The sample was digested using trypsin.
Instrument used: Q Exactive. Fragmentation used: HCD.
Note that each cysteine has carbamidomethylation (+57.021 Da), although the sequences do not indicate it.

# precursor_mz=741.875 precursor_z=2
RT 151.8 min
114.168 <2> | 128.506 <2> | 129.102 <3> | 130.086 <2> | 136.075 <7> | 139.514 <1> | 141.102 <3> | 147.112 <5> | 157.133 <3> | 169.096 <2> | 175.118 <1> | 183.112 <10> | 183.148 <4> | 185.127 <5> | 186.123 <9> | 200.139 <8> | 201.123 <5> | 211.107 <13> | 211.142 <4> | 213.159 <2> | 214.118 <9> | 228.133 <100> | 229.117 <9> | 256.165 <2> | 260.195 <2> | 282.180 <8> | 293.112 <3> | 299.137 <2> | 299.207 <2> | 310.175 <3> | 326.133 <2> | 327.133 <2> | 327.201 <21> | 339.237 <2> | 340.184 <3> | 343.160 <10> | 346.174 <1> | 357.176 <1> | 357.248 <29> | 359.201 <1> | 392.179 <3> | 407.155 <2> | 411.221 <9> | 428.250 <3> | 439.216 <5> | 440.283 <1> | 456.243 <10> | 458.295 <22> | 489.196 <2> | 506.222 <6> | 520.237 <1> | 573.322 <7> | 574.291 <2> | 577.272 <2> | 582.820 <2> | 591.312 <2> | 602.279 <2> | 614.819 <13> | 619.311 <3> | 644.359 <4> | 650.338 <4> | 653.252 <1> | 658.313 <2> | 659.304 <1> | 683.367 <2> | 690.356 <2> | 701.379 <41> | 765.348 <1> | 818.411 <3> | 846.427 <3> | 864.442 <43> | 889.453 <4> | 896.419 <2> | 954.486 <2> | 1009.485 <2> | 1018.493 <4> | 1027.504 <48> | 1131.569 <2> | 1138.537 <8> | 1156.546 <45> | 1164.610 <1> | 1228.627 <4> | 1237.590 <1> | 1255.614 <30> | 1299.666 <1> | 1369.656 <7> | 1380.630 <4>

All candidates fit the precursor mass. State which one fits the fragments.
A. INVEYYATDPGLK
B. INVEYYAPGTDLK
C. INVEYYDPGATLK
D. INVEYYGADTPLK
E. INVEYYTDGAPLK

The answer is D, INVEYYGADTPLK. Matched b and y ions stand at 12 for A, 12 for B, 12 for C, 16 for D and 13 for E.

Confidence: high, 99%
Assigned peaks: 228.133 = b2, 1027.504 = y9, 1156.546 = y10, 864.442 = y8, 701.379 = y7, 1255.614 = y11, 357.248 = y3, 458.295 = y4, 327.201 = b3, 211.107 = b2-NH3, 343.160 = internal NVE, 456.243 = b4, 214.118 = internal NV, 229.117 = internal VE, 186.123 = internal NV-CO, 200.139 = a2, 1138.537 = y10-H2O, 136.075 = imm Y, 1369.656 = y12, 573.322 = y5, 506.222 = internal NVEY, 147.112 = y1, 201.123 = internal VE-CO, 439.216 = b4-NH3, 644.359 = y6, 183.148 = internal PL-CO, 211.142 = internal PL, 392.179 = internal VEY, 619.311 = b5, 129.102 = y1-H2O, 428.250 = a4, 846.427 = y8-H2O, 310.175 = b3-NH3, 293.112 = internal EY, 260.195 = y2, 1009.485 = y9-H2O, 327.133 = internal YY, 602.279 = b5-NH3, 299.137 = internal YY-CO, 130.086 = y1-NH3, 299.207 = a3, 339.237 = y3-H2O, 407.155 = internal YGAD, 683.367 = y7-H2O, 591.312 = a5, 765.348 = b6-NH3, 440.283 = y4-H2O